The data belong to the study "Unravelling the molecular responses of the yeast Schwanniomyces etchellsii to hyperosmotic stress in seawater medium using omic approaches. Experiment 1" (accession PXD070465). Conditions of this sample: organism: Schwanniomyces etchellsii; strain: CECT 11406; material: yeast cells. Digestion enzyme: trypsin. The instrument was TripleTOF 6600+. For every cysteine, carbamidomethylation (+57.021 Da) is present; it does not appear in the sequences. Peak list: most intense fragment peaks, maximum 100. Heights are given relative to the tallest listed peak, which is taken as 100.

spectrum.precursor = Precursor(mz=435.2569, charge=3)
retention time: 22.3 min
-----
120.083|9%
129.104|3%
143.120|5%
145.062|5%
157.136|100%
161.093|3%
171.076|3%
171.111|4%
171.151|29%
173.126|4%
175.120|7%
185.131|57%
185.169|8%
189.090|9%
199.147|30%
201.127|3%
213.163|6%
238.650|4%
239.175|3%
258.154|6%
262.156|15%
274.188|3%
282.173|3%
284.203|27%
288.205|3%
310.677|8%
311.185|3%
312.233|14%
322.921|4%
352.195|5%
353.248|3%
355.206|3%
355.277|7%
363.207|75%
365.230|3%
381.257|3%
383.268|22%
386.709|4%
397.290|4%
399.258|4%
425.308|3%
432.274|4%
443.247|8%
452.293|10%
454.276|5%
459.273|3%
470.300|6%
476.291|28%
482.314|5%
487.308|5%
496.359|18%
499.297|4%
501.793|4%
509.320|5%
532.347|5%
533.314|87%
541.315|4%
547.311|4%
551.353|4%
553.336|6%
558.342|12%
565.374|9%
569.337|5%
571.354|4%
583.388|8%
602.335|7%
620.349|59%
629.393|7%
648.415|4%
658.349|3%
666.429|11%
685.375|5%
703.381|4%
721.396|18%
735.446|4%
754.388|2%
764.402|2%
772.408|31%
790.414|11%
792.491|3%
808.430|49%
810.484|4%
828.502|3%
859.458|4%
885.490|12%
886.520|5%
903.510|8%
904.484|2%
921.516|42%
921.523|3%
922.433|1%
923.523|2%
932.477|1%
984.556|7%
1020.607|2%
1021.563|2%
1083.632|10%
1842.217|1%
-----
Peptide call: AIVVLSTSGLTSR [very high, 99%]
PTMs: none | Elemental formula: C56H102N16O19 | Backbone bonds with an ion: 11 of 12 | Residues the ladder does not order: A1-I2
Interpreted peaks: 175.120: y1, 262.156: y2, 363.207: y3, 476.291: y4, 238.650: y4 2+, 533.314: y5, 620.349: y6, 310.677: y6 2+, 721.396: y7, 808.430: y8, 921.516: y9, 185.131: b2, 284.203: b3, 383.268: b4, 496.359: b5, 583.388: b6, 828.502: b9, 258.154: y5-H2O 2+, 602.335: y6-H2O, 703.381: y7-H2O, 352.195: y7-H2O 2+, 790.414: y8-H2O, 903.510: y9-H2O, 904.484: y9-NH3, 501.793: y10-H2O 2+, 565.374: b6-H2O, 666.429: b7-H2O, 810.484: b9-H2O, 157.136: a2, 355.277: a4, 145.062: internal SG, 171.151: internal VV-CO, 185.169: internal IV-CO, 189.090: internal ST, 199.147: internal VV, 201.127: internal LS, 213.163: internal IV, 312.233: internal IVV